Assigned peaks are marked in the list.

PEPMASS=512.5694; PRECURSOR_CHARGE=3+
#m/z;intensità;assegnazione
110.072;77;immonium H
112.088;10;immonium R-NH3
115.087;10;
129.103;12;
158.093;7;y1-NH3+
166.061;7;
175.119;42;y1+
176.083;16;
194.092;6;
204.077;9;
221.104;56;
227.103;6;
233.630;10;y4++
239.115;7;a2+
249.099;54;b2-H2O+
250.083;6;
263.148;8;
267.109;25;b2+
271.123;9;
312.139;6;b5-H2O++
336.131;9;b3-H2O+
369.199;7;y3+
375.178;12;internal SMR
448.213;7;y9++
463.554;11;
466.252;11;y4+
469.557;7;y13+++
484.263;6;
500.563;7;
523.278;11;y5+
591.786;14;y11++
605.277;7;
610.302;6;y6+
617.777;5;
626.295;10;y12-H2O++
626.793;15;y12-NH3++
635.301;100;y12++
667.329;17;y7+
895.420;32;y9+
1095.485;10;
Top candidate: EHSMRPMGSGPGHR
Match confidence: 99%
Modifications: none | Elemental formula: C61H98N24O19S2 | Explained intensity: 72% | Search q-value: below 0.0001 | Species: Neurospora crassa | Measured neutral mass: 1534.686 Da | Order taken from the database: M4-R5, P6-M7, G12-H13

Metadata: The sample analysed here came from Neurospora crassa. The sample: strain: FGSC 2489; genotype: wild type; medium: Vogel's salts, pre-grown on 2% sucrose; treatment: D-galacturonic acid + L-rhamnose; dose: 1 mM each; time: 2 minute. enzyme=trypsin. Mass spectrometer used: Q Exactive.